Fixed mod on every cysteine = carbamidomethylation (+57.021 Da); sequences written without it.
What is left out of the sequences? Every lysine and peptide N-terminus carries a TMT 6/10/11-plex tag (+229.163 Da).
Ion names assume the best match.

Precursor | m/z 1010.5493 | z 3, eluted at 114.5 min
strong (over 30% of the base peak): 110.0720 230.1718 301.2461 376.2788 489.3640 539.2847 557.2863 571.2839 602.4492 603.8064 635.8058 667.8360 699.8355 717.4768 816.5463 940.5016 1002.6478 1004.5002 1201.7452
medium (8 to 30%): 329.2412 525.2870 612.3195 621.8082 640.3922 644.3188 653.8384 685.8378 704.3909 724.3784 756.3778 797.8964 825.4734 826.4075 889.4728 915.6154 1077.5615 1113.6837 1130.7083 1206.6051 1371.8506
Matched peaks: y1 +K = 376.2788 | y2 +I = 489.3640 | y3 +I = 602.4492 | y4 +D = 717.4768 | y5 +V = 816.5463 | y6 +V = 915.6154 | y7 +S = 1002.6478 | y8 +Q = 1130.7083 | y9 +A = 1201.7452 | y11 +GL = 1371.8506 | b1 +V = 329.2412 | b4 +M[+15.9949]VE = 704.3909 | b6 +GQ = 889.4728 | b7 +D = 1004.5002 | b8++ +H = 571.2839 | b9++ +E = 635.8058 | b10++ +Q = 699.8355 | b11++ +L = 756.3778 | y8-NH3 = 1113.6837 | b4-CH4SO = 640.3922 | b6-CH4SO = 825.4734 | b7-CH4SO = 940.5016 | b8-CH4SO = 1077.5615 | b9-CH4SO = 1206.6051 | a1 = 301.2461 | imm(H) = 110.0720 | intact tag = 230.1718
Assignment: VM[+15.9949]VEGQDHEQLM[+15.9949]GLAQSVVDIIK (near certain, 99%)
Mods: oxidation on M2 and oxidation on M12
Elemental formula: C125[13C]8H223N31[15N]2O42S2
Calculated mass: 3028.5979 Da
Intensity explained: 77%
Cleavages seen: 18 of 22
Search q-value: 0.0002
Species: Desulfitobacterium hafniense
Precursor neutral mass: 3028.626 Da
Order not shown by the fragments: M2-E4, G5-Q6, G13-L14

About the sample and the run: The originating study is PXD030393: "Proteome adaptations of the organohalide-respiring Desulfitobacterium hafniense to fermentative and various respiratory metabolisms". The biological source of the sample is Desulfitobacterium hafniense DCB-2. The sample: strain: DCB-2; material: cells; extract: OFF-Gel peptide fraction; fraction: 01. Digestion enzyme: trypsin. Note that the data were acquired on Orbitrap Fusion Lumos with HCD fragmentation.